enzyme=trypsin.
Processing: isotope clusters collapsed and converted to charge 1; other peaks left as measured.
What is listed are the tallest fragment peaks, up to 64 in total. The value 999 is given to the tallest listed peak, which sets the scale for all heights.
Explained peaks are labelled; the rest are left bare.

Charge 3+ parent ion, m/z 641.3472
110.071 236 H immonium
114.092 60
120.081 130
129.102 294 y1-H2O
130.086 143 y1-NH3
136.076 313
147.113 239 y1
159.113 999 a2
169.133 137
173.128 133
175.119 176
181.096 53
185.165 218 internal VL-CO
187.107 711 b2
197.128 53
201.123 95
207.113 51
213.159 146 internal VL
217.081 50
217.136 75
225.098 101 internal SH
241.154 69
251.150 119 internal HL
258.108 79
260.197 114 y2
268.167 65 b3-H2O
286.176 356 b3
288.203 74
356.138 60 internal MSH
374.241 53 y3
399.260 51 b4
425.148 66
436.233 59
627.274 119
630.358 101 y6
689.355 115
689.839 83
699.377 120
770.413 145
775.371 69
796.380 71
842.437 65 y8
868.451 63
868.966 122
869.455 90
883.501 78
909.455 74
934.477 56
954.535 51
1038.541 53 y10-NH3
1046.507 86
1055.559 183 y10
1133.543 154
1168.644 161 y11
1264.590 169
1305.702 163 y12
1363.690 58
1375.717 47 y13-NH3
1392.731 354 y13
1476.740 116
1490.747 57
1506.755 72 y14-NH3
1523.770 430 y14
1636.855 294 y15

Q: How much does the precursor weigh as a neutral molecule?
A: Neutral mass: 1921.020 Da; formula: (m/z − 1.00728) × 3.

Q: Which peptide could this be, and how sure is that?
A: SVVLMSHLGRPDGQANLK (near certain)

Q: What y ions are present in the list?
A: y1, y2, y3, y6, y8, y10, y11, y12, y13, y14 and y15.

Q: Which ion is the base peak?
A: The annotation at m/z 159.113 is a2, which stands for the first 2 residues (SV), charge 1+, minus CO.

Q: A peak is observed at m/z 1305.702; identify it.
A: m/z 1305.702 corresponds to y12, i.e. the last 12 residues (HLGRPDGQANLK), charge 1+.